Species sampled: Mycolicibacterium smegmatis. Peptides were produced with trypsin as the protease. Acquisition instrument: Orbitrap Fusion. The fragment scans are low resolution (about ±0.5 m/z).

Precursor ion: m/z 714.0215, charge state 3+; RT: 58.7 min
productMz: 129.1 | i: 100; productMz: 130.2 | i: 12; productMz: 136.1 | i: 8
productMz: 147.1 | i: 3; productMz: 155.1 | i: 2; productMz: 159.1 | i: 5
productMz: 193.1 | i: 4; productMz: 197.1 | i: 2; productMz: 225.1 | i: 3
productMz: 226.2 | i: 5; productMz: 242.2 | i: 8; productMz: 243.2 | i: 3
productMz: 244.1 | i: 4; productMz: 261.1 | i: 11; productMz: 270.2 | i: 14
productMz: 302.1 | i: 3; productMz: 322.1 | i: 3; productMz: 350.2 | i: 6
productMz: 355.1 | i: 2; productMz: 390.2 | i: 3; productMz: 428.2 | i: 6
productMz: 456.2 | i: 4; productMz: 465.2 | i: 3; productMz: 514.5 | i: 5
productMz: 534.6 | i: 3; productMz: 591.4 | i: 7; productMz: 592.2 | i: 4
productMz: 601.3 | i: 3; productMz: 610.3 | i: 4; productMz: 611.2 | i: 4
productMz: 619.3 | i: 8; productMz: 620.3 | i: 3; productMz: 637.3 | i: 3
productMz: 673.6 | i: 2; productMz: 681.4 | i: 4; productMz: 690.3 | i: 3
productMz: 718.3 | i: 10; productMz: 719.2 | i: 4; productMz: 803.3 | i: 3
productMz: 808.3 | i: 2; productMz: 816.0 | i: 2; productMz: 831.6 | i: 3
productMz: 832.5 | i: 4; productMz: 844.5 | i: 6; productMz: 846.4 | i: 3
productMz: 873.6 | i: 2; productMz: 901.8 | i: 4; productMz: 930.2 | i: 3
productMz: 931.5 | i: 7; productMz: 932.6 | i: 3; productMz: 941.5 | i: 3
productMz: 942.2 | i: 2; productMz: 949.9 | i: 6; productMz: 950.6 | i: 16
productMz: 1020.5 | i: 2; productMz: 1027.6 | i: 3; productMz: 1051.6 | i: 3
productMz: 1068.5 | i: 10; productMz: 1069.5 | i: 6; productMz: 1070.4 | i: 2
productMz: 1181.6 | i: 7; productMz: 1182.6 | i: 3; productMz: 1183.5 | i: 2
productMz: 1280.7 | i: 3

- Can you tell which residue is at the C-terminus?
  Residue: lysine (K).

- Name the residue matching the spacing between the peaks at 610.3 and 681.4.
  Delta = 71.1; match: alanine (A) (residue mass 71.0).

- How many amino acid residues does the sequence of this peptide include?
  The peptide is 18 residues long.

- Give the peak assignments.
  y1+ +K (147.1), y2+ +N (261.1), y3+ +E (390.2), y5+ +GY (610.3), y6+ +A (681.4), y7+ +Y (844.5), y9+ +HS (1068.5), y10+ +I (1181.6), y10++ (591.4), y11+ +V (1280.7), b2+ +LK (242.2), y1-H2O+ (129.1), y2-NH3+ (244.1), a7+ (832.5), imm(Y) (136.1), imm(W) (159.1), y9+ iso1 (1069.5), y10+ iso1 (1182.6)

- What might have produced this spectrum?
  1. LKPGDWYVIHSYAGYENK [firm, 99%]